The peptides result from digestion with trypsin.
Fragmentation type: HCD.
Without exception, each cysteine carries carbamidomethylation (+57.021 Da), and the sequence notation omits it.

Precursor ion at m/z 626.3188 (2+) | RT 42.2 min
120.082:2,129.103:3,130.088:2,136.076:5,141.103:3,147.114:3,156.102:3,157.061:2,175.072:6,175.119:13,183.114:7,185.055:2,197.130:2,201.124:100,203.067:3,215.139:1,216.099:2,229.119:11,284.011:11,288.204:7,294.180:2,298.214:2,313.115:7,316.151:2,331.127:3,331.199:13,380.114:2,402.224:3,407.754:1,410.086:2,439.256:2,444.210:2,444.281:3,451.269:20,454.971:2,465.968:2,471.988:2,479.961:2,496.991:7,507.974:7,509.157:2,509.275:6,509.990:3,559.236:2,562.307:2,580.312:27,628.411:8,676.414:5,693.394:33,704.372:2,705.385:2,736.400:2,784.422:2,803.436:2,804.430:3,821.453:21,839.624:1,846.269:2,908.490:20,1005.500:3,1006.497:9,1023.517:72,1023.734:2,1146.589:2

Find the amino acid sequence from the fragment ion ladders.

For the precursor at m/z 626.3188 in charge state 2+, the neutral mass is 1250.623 Da.

y fragments, read from the C-terminus, starting with one water and one proton (19.018):
y1 175.119: +156.101 = R
y2 288.204: +113.085 = L/I
y3 451.269: +163.065 = Y
y4 580.312: +129.043 = E
y5 693.394: +113.082 = L/I
y6 821.453: +128.059 = Q
y7 908.490: +87.037 = S
y8 1023.517: +115.027 = tentatively D
Spacing between the final y ion and MH+: 228.11 = tentatively D + L/I, or E + V, order unknown

b ladder from the N-terminus, baseline proton = 1.007:
b2 229.119: +228.112 = tentatively D + L/I, or E + V, or M + P, order unknown
b? 559.236: +330.117 = a gap that this step does not resolve

Partial sequence: [gap 228.112][gap 115.027]SQLEYLR. L stands for leucine or isoleucine, which have the same mass.

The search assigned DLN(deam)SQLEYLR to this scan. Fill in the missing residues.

The gap of 228.112 is DL, calculated 228.111.
The gap of 115.027 is N(deam), calculated 115.027.
Calculated mass 1250.614 Da; observed 1250.623 Da.

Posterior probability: 99%
Fragment ions: 201.124 -> a2; 1023.517 -> y8; 693.394 -> y5; 580.312 -> y4; 821.453 -> y6; 451.269 -> y3; 908.490 -> y7; 175.119 -> y1; 229.119 -> b2; 1006.497 -> y8-NH3; 313.115 -> internal N(deam)SQ-H2O; 288.204 -> y2; 175.072 -> internal N(deam)S-CO; 136.076 -> Y immonium; 1005.500 -> y8-H2O; 402.224 -> y6-H2O++; 203.067 -> internal N(deam)S; 331.127 -> internal N(deam)SQ; 804.430 -> y6-NH3; 803.436 -> y6-H2O; 216.099 -> internal SQ; 444.210 -> internal LN(deam)SQ; 316.151 -> a3; 559.236 -> b5; 562.307 -> y4-H2O; 185.055 -> internal N(deam)S-H2O